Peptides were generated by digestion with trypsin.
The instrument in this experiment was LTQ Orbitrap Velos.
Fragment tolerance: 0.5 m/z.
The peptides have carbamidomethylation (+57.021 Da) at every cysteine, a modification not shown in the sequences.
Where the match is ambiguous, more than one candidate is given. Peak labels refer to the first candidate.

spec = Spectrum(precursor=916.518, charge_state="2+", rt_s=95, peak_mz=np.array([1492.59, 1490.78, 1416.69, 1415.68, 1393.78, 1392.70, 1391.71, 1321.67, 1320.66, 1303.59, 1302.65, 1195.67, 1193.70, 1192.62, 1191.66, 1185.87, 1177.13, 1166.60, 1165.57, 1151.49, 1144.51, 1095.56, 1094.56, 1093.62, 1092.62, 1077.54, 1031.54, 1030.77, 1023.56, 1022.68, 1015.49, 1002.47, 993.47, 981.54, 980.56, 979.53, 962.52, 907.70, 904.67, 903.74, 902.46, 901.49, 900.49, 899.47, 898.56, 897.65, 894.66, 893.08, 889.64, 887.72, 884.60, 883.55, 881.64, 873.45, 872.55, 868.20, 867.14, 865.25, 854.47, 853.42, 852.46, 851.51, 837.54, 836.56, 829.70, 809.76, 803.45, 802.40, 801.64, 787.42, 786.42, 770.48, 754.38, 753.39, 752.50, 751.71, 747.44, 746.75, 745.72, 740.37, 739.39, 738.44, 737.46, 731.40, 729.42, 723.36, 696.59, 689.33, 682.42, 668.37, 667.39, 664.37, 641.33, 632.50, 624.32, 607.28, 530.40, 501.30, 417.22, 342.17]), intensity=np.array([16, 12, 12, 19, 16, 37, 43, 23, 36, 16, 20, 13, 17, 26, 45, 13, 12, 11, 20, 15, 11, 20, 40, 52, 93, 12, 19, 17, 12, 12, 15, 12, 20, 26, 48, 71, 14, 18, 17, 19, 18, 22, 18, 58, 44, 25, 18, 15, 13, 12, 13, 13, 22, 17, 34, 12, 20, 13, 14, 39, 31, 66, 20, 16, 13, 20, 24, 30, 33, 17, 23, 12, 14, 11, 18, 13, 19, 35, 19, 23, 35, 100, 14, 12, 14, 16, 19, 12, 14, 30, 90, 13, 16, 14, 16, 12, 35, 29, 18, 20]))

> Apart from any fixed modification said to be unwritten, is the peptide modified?
None to report.

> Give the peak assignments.
417.22 is y3 | 530.40 is y4 | 667.39 is y5 | 738.44 is y6 | 851.51 is y7 | 979.53 is y8 | 1092.62 is y9 | 1191.66 is y10 | 1320.66 is y11 | 1391.71 is y12 | 696.59 is y12^2+ | 1490.78 is y13 | 867.14 is y15^2+ | 342.17 is b3 | 641.33 is b6 | 740.37 is b7 | 853.42 is b8 | 1165.57 is b11 | 1302.65 is b12 | 1415.68 is b13 | 962.52 is y8-17 | 624.32 is b6-17 | 723.36 is b7-17 | 1077.54 is b10-17 | 907.70 is prec-18^2+ | 668.37 is y5 isotope | 739.39 is y6 isotope | 852.46 is y7 isotope | 854.47 is b8 isotope | 980.56 is y8 isotope | 1093.62 is y9 isotope | 1166.60 is b11 isotope | 1192.62 is y10 isotope | 1303.59 is b12 isotope | 1321.67 is y11 isotope | 1392.70 is y12 isotope | 1416.69 is b13 isotope

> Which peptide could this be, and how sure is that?
VNQVAEVLQLAHLLER (0.99)

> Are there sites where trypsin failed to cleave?
None present.

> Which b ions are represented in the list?
b3, b6, b7, b8, b11, b12 and b13.

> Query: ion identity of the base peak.
m/z 738.44 = y6; the last 6 residues (AHLLER), charge 1+.